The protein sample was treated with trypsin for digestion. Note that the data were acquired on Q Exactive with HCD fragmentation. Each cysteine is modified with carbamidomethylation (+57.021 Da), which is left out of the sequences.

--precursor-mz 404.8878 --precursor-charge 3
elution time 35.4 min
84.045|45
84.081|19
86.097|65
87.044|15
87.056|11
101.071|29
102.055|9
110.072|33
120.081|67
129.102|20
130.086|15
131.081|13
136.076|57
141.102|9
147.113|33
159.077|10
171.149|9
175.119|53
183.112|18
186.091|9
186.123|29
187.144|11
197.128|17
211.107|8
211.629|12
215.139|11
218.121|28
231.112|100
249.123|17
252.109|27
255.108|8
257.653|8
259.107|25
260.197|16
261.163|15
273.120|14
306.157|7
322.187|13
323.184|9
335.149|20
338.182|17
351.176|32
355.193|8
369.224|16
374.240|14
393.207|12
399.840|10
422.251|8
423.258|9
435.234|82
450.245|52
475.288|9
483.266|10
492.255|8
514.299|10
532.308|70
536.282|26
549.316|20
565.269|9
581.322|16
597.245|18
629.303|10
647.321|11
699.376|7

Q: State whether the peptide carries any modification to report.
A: No modification to report.

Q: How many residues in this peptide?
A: 11 residues long.

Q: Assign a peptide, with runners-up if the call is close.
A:
#1 GGHVVVQTPYR (99%)

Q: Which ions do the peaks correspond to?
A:
| m/z | ion |
|---|---|
| 84.045 | Q-NH3 immonium |
| 87.056 | a2 |
| 101.071 | Q immonium |
| 110.072 | H immonium |
| 136.076 | Y immonium |
| 175.119 | y1 |
| 218.121 | y3++ |
| 252.109 | b3 |
| 323.184 | a4 |
| 338.182 | y2 |
| 351.176 | b4 |
| 422.251 | a5 |
| 435.234 | y3 |
| 450.245 | b5 |
| 536.282 | y4 |
| 549.316 | b6 |

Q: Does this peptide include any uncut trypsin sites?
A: None.

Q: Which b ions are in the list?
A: b3, b4, b5 and b6.